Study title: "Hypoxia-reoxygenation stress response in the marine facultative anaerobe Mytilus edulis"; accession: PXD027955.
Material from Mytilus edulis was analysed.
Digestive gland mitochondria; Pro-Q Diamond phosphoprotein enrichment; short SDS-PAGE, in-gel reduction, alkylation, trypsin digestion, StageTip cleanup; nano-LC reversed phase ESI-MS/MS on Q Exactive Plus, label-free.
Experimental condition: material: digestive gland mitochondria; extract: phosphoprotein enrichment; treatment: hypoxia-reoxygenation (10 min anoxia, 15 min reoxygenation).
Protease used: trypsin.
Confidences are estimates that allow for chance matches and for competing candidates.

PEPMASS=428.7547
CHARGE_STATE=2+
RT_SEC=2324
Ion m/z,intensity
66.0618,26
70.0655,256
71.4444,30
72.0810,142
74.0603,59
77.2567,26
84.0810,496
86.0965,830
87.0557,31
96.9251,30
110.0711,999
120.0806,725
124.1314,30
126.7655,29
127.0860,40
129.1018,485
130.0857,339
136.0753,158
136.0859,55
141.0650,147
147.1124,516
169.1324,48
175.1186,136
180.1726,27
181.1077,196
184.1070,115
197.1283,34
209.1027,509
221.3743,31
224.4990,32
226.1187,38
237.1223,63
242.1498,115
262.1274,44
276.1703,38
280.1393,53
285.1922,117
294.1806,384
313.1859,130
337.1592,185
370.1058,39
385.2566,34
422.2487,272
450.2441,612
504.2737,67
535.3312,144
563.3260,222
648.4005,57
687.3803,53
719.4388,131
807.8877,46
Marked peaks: immonium K-NH3 = 84.08 | immonium L/I = 86.10 | immonium H = 110.07 | immonium F = 120.08 | y(1)-H2O = 129.10 | y(1)-NH3 = 130.09 | y(1) = 147.11 | a(2) = 181.11 | b(2) = 209.10 | int AGL = 242.15 | b(3)-H2O = 262.13 | y(2)-H2O = 276.17 | b(3) = 280.14 | y(2) = 294.18 | int AAGL = 313.19 | b(4) = 337.16 | a(5) = 422.25 | b(5) = 450.24 | a(6) = 535.33 | b(6) = 563.33 | y(6) = 648.40 | y(7) = 719.44
Best match: HAAGLIFK
Chance of being right: 99%
Mods: none; Calculated mass: 855.4967 Da; Precursor error: -2.1 ppm; Share of listed intensity explained: 79%; Bond coverage: 7 of 7; Residues whose order the peaks leave open: none